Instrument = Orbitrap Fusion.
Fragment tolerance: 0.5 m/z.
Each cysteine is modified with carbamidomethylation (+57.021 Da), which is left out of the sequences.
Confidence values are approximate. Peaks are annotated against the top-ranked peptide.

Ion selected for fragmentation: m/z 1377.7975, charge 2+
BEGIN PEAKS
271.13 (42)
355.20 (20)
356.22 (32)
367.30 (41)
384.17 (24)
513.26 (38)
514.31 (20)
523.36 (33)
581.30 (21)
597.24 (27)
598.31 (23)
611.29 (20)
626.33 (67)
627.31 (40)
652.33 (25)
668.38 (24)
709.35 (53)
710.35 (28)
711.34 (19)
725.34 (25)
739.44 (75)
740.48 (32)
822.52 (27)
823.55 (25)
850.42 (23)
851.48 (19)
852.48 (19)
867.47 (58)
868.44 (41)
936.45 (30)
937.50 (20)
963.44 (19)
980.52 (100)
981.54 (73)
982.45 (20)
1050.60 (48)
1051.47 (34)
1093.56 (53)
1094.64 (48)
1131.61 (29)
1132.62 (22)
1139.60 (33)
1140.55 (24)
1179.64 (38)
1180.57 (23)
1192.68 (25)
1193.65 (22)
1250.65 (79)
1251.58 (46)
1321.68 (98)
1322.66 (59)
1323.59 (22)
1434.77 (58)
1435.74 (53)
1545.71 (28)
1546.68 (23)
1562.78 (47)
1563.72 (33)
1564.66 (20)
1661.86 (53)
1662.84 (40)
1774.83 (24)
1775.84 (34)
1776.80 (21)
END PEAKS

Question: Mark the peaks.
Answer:
980.52	b9+
1321.68	y13+
1250.65	y12+
739.44	b7+
981.54	b9+ iso1
626.33	b6+
1322.66	y13+ iso1
867.47	b8+
1434.77	y14+
1093.56	b10+
709.35	y7+
1435.74	y14+ iso1
1661.86	y16+
1050.60	y10+
1562.78	y15+
1251.58	y12+ iso1
271.13	b3+
868.44	b8+ iso1
367.30	y3+
1662.84	y16+ iso1
513.26	b5+
1179.64	y11+
1051.47	y10+ iso1
523.36	y5+
1563.72	y15+ iso1
356.22	a4+
740.48	b7+ iso1
936.45	y9+
710.35	y7+ iso1
822.52	y8+
1192.68	b11+
652.33	y6+
384.17	b4+
850.42	b8-NH3+
1180.57	y11+ iso1
1193.65	b11+ iso1
937.50	y9+ iso1
963.44	b9-NH3+

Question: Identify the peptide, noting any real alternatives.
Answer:
1) AAQIELLQLLVQIAAENNLGEGVIVK(+8.01) | 0.99